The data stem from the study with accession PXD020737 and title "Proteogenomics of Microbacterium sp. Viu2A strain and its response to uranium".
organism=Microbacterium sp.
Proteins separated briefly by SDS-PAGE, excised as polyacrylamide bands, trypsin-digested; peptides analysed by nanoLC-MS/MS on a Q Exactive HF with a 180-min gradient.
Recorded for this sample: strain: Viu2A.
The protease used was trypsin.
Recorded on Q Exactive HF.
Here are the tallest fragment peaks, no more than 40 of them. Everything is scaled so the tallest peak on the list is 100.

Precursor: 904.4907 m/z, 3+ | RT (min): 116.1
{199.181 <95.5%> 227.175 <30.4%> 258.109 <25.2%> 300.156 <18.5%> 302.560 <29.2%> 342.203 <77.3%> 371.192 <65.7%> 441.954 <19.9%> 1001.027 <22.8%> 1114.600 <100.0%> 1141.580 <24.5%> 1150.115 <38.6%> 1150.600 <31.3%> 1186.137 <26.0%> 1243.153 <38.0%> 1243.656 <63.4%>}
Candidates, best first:
- LLDAAGGIAWIGLYRPSPEEVASVAR, 60%
Measured neutral mass: 2710.450 Da
Annotated peaks:
199.181 → a2+
227.175 → b2+
258.109 → int(DAA)
300.156 → int(LDA)
342.203 → b3+
371.192 → int(LDAA)
1001.027 → y18++
1114.600 → y21++
1141.580 → y11+
1150.115 → y22++
1243.153 → y24++
1243.656 → y24++ M+1